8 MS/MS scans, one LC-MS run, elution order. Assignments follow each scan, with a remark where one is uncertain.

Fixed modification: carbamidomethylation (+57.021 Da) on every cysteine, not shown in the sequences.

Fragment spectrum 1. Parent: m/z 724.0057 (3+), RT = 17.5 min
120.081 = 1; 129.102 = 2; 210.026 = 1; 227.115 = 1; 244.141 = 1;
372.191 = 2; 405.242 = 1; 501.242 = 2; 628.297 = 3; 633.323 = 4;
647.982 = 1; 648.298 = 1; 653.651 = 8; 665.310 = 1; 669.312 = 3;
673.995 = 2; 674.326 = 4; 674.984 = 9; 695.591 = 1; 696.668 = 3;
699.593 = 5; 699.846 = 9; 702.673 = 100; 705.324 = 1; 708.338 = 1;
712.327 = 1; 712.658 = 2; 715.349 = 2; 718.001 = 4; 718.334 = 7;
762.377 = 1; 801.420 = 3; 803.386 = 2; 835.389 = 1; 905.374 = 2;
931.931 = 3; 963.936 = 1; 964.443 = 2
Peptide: SRQEM[Oxidation]QEVQSSRSGR[Methyl]GGNF - very low, 30%; alternatively anything else - moderate, 70%
Explained peaks:
- F immonium, 120.08
- b2-NH3, 227.12
- b2, 244.14
- b4, 501.24
- y12++, 633.32
- parent-CH4SO+++, 702.67
- y7, 708.34
- parent-H2O+++, 718.00
- parent-NH3+++, 718.33
- y15-CH4SO++, 803.39
- y15++, 835.39
- b7, 905.37
- y17++, 963.94
- y17++ isotope, 964.44

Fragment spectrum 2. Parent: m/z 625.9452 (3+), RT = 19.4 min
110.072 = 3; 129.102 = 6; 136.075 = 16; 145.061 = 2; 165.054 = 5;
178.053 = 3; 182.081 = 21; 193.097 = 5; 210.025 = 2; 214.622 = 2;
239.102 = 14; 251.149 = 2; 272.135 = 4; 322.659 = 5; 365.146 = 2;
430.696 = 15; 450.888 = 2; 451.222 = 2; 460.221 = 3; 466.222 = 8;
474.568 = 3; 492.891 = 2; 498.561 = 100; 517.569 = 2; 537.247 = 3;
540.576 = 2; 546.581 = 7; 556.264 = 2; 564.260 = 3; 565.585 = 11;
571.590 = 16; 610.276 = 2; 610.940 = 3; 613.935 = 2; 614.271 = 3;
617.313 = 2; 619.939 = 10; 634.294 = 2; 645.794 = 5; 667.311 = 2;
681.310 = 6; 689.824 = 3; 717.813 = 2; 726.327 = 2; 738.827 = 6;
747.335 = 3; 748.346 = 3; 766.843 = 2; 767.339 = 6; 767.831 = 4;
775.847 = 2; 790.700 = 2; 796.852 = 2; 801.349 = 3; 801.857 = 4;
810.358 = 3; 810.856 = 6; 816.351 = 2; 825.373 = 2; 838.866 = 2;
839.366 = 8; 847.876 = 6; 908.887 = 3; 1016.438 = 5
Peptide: RDRSETDRAGYAN[Deamidated]GSGY - very high, 98%
Taxon: Homo sapiens
Explained peaks:
- Y immonium, 136.08
- y1, 182.08
- b3++, 214.62
- y2, 239.10
- b2, 272.14
- b5++, 322.66
- y4-H2O, 365.15
- b7++, 430.70
- b10-NH3++, 564.26
- parent-H2O+++, 619.94
- b11-NH3++, 645.79
- b12-NH3++, 681.31
- b12++, 689.82
- b13-NH3++, 738.83
- b13++, 747.34
- b14-H2O++, 766.84
- b14-NH3++, 767.34
- b14++, 775.85
- b15-H2O++, 810.36
- b15-NH3++, 810.86
- b16-H2O++, 838.87
- b16-NH3++, 839.37
- b16++, 847.88
- y10, 1016.44

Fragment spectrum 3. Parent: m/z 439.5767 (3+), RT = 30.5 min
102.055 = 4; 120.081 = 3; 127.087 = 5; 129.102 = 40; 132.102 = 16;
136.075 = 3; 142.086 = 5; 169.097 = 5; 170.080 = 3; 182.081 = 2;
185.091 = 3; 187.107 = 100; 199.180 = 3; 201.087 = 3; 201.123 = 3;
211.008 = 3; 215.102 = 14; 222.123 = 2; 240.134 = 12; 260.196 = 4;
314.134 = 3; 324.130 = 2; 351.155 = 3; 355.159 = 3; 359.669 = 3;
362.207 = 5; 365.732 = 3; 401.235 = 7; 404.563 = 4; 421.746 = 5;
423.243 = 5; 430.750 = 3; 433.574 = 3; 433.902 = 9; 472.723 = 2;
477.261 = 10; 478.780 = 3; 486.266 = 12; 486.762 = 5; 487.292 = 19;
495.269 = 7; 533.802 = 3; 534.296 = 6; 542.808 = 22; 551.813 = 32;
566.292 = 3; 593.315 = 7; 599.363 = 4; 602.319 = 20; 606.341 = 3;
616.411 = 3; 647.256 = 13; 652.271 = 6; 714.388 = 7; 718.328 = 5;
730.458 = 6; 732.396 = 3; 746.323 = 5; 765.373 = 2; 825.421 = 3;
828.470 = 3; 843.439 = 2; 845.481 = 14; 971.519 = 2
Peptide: DVEKN[Deamidated]NSRIKL - very high, 99%
Explained peaks:
- E immonium, 102.06
- y1, 132.10
- a2, 187.11
- b2, 215.10
- y2, 260.20
- b6++, 351.16
- y6++, 365.73
- y10+++, 401.24
- y7++, 423.24
- parent-H2O+++, 433.57
- parent-NH3+++, 433.90
- b8++, 472.72
- y8-NH3++, 478.78
- y8++, 487.29
- y9-H2O++, 542.81
- y9++, 551.81
- b10++, 593.32
- y5, 616.41
- y6, 730.46
- y7, 845.48

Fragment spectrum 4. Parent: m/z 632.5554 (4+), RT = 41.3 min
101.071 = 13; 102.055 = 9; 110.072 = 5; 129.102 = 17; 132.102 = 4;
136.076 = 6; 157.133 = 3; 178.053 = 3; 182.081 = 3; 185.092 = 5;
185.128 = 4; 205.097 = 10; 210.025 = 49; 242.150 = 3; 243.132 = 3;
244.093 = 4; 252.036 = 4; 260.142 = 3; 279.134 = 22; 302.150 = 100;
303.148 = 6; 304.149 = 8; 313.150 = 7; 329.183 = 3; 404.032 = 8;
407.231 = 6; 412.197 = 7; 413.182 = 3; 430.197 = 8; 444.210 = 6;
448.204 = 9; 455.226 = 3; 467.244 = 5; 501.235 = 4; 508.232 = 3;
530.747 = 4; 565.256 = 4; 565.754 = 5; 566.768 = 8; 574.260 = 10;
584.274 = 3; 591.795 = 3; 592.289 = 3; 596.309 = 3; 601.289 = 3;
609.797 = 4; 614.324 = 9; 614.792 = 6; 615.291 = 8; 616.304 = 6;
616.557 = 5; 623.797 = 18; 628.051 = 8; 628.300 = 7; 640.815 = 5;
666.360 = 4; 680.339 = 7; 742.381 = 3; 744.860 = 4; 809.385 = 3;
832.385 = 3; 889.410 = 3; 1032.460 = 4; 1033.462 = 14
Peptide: KNRDVEM[Oxidation]GNSVIEENEMKKPY via the M+1 peak - very high, 99%
Taxon: Homo sapiens
Explained peaks:
- E immonium, 102.06
- Y immonium, 136.08
- y1, 182.08
- y2, 279.13
- y3, 407.23
- y7++, 455.23
- b9++, 530.75
- b10-H2O++, 565.26
- b10-NH3++, 565.75
- b10++, 574.26
- y9++, 584.27
- b5-NH3, 596.31
- b11-H2O++, 614.79
- b11-NH3++, 615.29
- parent-CH4SO++++, 616.30
- parent-CH4SO++++ isotope, 616.56
- b11++, 623.80
- parent-NH3++++, 628.05
- parent-NH3++++ isotope, 628.30
- y10++, 640.82
- y5, 666.36
- b12++, 680.34
- b6, 742.38
- b13++, 744.86
- b14++, 809.39
- b7, 889.41

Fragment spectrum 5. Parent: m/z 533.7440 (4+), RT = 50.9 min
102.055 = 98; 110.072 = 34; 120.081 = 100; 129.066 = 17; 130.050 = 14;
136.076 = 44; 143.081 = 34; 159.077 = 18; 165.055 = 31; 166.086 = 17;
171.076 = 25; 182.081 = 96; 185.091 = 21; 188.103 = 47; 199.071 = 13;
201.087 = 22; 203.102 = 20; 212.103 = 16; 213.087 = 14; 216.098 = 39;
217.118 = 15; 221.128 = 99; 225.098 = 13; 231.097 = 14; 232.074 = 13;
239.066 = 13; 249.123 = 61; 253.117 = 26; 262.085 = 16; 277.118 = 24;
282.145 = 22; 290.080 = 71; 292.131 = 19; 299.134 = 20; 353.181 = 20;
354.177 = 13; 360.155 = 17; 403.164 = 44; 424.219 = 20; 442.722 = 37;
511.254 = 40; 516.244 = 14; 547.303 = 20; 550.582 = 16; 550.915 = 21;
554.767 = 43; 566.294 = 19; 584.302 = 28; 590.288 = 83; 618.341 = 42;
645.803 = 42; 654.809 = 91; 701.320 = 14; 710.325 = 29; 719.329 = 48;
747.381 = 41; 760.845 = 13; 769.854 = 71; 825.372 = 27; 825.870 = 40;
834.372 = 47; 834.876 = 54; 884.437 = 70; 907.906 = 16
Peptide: NTTFETEEASHHEACVRL via the M+1 peak - very high, 99%
Taxon: Homo sapiens
Explained peaks:
- E immonium, 102.06
- H immonium, 110.07
- F immonium, 120.08
- internal AS, 159.08
- internal TT-H2O, 185.09
- a2, 188.10
- b2-NH3, 199.07
- internal EA, 201.09
- internal TT, 203.10
- internal ET-H2O, 213.09
- b2, 216.10
- internal TF-CO, 221.13
- internal SH, 225.10
- internal ET, 231.10
- internal AC, 232.07
- internal TF, 249.12
- internal FE, 277.12
- b3-H2O, 299.13
- y7++, 442.72
- y8++, 511.25
- y4, 547.30
- y9++, 554.77
- y10++, 590.29
- y5, 618.34
- y11-H2O++, 645.80
- y11++, 654.81
- y12-H2O++, 710.33
- y12++, 719.33
- y6, 747.38
- y13-H2O++, 760.85
- y13++, 769.85
- y14-H2O++, 825.37
- y14-NH3++, 825.87
- y14++, 834.37
- y14++ isotope, 834.88
- y7, 884.44
- y15++, 907.91

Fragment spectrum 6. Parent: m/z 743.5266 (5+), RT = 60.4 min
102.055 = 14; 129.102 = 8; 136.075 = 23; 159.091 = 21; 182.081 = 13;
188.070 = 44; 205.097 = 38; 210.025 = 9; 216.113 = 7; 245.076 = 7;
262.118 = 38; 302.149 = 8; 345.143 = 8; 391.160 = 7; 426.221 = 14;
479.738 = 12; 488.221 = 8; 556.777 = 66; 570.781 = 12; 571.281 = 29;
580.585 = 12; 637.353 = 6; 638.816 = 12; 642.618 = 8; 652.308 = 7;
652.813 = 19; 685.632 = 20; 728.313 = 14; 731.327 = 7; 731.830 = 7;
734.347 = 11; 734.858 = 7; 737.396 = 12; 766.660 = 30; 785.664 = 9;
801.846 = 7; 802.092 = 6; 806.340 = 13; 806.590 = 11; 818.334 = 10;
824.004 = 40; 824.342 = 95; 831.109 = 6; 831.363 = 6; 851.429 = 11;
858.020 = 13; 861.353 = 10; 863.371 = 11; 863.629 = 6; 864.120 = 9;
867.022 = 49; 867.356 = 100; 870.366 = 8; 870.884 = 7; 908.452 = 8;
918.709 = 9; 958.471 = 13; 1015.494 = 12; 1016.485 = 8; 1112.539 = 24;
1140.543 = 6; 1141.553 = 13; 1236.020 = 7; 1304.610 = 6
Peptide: GSEEGSRARMREDYDSVEQDGDEPGPQRSVEGW via the M+3 peak - high, 85%; alternatively anything else - very low, 15%
Taxon: Homo sapiens
Explained peaks:
- E immonium, 102.06
- Y immonium, 136.08
- W immonium, 159.09
- y1, 205.10
- internal ED, 245.08
- y2, 262.12
- y3, 391.16
- y8++, 479.74
- y10++, 556.78
- b15+++, 580.59
- b17+++, 642.62
- b18+++, 685.63
- b19+++, 728.31
- b13++, 731.33
- b13++ isotope, 731.83
- b20+++, 766.66
- b21+++, 785.66
- b22+++, 824.00
- b22+++ isotope, 824.34
- b23+++, 867.02
- b23+++ isotope, 867.36
- b15++, 870.37
- y8, 958.47
- y9, 1015.49
- y10, 1112.54

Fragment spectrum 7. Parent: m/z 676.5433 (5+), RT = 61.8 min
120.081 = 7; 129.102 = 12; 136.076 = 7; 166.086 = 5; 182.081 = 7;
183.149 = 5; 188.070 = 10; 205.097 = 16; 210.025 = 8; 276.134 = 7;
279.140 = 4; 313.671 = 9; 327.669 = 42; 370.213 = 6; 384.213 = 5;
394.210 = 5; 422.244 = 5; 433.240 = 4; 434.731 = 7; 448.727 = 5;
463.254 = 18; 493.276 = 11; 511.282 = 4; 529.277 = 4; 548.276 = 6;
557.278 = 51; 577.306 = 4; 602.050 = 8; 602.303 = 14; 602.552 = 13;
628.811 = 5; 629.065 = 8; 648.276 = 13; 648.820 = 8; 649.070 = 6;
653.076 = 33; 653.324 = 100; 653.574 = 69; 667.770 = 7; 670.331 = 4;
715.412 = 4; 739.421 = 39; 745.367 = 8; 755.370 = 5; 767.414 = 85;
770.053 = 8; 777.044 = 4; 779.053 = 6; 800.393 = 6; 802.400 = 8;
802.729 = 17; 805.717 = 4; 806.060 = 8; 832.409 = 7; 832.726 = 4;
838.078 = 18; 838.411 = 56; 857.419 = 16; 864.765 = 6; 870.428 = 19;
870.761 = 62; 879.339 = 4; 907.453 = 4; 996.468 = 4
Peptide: QRGSGAPLPPSGSKDQVGGGGEFGGHDKPKITAW via the M+3 peak - high, 90%
Taxon: Homo sapiens
Explained peaks:
- F immonium, 120.08
- y1, 205.10
- y2, 276.13
- b6++, 279.14
- b7++, 327.67
- b8++, 384.21
- b6, 557.28
- y6, 715.41
- a8, 739.42
- b8, 767.41
- y15++, 800.39
- y25+++, 838.08
- y25+++ isotope, 838.41
- y17++, 857.42
- y26+++, 870.43
- y26+++ isotope, 870.76

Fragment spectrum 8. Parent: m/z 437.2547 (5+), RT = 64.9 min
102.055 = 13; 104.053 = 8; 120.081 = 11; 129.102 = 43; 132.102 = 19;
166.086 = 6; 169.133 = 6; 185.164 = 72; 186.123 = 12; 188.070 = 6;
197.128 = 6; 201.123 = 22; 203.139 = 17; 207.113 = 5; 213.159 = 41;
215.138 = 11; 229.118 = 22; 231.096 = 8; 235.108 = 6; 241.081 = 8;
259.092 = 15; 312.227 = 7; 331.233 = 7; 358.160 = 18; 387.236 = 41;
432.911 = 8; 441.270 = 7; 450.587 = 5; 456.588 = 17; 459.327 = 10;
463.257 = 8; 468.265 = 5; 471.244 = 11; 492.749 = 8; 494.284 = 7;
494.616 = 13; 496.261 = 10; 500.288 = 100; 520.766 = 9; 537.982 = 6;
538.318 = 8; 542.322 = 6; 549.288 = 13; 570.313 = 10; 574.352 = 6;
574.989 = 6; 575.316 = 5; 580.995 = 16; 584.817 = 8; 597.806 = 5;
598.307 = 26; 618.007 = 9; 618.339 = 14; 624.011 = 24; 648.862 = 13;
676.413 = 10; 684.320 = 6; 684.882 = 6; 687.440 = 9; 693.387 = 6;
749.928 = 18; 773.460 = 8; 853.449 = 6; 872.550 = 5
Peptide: VLVEEIPRNQMGKIDKKAL via the M+1 peak - very high, 99%
Taxon: Homo sapiens
Explained peaks:
- E immonium, 102.06
- M immonium, 104.05
- y1, 132.10
- a2, 185.16
- internal GK, 186.12
- internal VE-CO, 201.12
- y2, 203.14
- b2, 213.16
- internal VE, 229.12
- internal EE-CO, 231.10
- internal EE-H2O, 241.08
- internal EE, 259.09
- b3, 312.23
- y3, 331.23
- internal VEE, 358.16
- b4, 441.27
- y4, 459.33
- internal LVEE, 471.24
- internal PRNQ, 496.26
- y13+++, 500.29
- y14+++, 537.98
- y14+++ isotope, 538.32
- b5, 570.31
- y5, 574.35
- y15+++, 581.00
- y16+++, 624.01
- internal PRNQMG, 684.32
- y6, 687.44
- y13++, 749.93
- b15-NH3++, 853.45
- y8, 872.55

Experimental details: Sample origin: Homo sapiens. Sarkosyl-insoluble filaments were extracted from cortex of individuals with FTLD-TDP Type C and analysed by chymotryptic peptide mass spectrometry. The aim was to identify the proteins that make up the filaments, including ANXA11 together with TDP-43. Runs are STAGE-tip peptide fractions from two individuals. Sample conditions: material: prefrontal cortex, sarkosyl-insoluble filament extract; clinical group: FTLD-TDP type C; extract: sarkosyl-insoluble, chymotrypsin digest; fraction: 1. Digestion: chymotrypsin. Fragmentation by HCD; spectra measured on Q Exactive Plus.